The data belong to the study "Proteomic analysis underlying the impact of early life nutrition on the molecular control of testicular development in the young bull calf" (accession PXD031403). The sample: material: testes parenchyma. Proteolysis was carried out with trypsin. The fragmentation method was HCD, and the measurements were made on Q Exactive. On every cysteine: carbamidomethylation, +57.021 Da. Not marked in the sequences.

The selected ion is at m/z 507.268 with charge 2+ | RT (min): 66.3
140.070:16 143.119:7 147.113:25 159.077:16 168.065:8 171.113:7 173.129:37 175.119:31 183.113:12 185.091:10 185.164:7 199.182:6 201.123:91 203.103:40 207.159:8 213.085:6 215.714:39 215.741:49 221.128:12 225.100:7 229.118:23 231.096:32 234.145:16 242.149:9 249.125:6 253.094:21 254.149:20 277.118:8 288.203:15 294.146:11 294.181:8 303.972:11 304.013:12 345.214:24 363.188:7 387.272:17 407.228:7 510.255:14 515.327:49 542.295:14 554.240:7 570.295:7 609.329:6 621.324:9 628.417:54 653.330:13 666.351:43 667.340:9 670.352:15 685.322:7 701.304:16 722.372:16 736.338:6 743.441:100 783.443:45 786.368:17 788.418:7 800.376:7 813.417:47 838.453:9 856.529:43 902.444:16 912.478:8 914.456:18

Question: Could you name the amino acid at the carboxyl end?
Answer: Lysine [K].

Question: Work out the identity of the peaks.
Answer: 147.113 [y1], 234.145 [y2], 363.188 [y3], 510.255 [y4], 609.329 [y5], 666.351 [y6], 813.417 [y7], 914.456 [y8], 201.123 [b2], 183.113 [b2-H2O], 173.129 [a2]

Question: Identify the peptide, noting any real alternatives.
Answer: {"VTFGVFESK": 0.99}
Looks chimeric with: GTLDLQVIR [z=2] - 159.077 [b2], 175.119 [y1], 288.203 [y2], 387.272 [y3], 628.417 [y5], 743.441 [y6], 856.529 [y7]